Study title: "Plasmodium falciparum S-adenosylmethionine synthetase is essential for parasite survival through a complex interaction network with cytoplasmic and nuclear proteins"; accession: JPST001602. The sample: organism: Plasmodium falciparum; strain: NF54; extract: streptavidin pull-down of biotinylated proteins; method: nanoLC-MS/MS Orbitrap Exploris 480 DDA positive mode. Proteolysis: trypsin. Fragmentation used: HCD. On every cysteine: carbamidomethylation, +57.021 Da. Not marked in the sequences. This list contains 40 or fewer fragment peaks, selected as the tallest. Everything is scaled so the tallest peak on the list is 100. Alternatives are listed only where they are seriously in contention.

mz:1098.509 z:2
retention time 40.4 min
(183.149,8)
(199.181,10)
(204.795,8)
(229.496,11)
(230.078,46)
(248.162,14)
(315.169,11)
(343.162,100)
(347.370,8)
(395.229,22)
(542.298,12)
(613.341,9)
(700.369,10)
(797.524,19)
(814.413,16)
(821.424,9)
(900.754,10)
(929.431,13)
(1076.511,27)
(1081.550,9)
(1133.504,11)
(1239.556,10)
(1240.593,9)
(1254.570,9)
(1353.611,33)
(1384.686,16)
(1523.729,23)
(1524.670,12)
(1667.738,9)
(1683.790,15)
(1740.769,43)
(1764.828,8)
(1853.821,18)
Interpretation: NDIIGCGINYFDNSAFFTK 0.99
Molecular formula: C99H142N24O31S
Calculated monoisotopic mass: 2194.9994 Da
Share of listed intensity explained: 66%
Bonds covered: 14 of 18
Annotation:
230.078	b2
248.162	y2
315.169	a3
343.162	b3
395.229	y3
542.298	y4
613.341	y5
700.369	y6
814.413	y7
929.431	y8
1076.511	y9
1239.556	y10
1353.611	y11
1523.729	y13
1740.769	y15